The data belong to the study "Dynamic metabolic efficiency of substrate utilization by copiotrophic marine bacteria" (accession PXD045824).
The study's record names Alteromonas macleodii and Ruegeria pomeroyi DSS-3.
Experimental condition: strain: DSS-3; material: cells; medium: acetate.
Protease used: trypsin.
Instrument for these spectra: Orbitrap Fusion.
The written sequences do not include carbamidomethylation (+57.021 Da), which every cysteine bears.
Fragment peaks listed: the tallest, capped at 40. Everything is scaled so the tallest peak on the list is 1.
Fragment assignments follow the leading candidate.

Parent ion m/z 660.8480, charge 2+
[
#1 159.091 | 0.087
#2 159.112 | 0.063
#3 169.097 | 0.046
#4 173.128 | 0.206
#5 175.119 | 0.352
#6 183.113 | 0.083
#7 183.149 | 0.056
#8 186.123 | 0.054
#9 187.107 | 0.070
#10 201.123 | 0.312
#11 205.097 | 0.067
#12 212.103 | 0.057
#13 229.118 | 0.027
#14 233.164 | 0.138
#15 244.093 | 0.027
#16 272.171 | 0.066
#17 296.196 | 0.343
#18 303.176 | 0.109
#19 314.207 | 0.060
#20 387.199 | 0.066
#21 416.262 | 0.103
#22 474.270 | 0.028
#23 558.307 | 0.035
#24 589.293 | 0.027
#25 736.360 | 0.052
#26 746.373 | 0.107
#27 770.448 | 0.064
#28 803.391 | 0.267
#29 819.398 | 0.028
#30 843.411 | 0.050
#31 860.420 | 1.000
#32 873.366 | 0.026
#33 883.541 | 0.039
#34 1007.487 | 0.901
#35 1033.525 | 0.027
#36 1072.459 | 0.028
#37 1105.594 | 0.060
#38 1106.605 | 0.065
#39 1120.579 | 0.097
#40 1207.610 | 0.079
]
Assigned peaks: {"y1": 175.119, "y2": 303.176, "y3": 416.262, "y6": 746.373, "y7": 803.391, "y8": 860.420, "y9": 1007.487, "y10": 1120.579, "y11": 1207.610, "b2": 201.123, "b3": 314.207, "b2-18": 183.113, "b3-18": 296.196, "a2": 173.128, "internal-FG": 205.097, "internal-NE": 244.093}
First choice: LSIFGGSNEIQR, confident, 99%
Formula: C57H93N17O19
Theoretical neutral mass: 1319.6834 Da
Mass error: -1.5 ppm
Bond coverage: 9 of 11
Source protein: Acyl-CoA dehydrogenase family protein (SPO0774, Q5LVC8)
Order taken from the database: S7-E9